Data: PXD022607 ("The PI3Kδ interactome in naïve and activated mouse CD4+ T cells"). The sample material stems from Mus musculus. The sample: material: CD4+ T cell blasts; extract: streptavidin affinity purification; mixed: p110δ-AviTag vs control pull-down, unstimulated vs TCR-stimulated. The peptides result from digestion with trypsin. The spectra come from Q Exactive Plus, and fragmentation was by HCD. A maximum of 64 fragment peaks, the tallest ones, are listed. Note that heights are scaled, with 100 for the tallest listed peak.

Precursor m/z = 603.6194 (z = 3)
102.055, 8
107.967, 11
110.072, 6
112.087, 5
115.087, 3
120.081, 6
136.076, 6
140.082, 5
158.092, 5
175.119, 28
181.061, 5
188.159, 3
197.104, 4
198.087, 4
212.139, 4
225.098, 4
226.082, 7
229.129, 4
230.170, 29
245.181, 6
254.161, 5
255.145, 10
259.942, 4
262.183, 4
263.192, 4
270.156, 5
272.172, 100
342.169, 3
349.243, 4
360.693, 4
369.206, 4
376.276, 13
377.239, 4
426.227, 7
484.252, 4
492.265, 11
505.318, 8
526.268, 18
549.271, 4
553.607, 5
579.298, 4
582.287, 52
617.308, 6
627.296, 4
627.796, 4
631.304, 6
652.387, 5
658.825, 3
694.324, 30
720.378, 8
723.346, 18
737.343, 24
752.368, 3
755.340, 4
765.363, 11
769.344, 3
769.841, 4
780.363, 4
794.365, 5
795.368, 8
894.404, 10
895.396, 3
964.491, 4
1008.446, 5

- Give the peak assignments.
  y1 175.119 | y2 272.172 | b1 377.239 | b2 492.265 | b3 579.298 | b4 694.324 | b5 765.363 | b6 894.404 | b7 1008.446 | b9^2+ 631.304 | b11^2+ 769.344 | y1-NH3 158.092 | y2-H2O 254.161 | y2-NH3 255.145 | y4-CH4SO 484.252 | a1 349.243 | parent-CH4SO^3+ 582.287 | int. PRM[Oxidation]EP 627.296 | imm(E) 102.055 | imm(R-NH3) 112.087 | imm(F) 120.081 | intact tag 230.170 | b11^2+ 13C 769.841

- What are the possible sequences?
  [TMT6plex]-FDSDAENPRM[Oxidation]EPR, 99%

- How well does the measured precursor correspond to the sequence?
  The m/z calculates to 603.6193, so the error is +0.1 ppm.

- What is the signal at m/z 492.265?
  m/z: 492.265 | Ion: b2 | Description: the first 2 residues (FD), charge 1+

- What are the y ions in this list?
  y1 and y2.

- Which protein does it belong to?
  H-2 class I histocompatibility antigen, D-37 alpha chain (H2-T23, P06339), residues 56 to 68 (not unique: other genes encoding it, 8).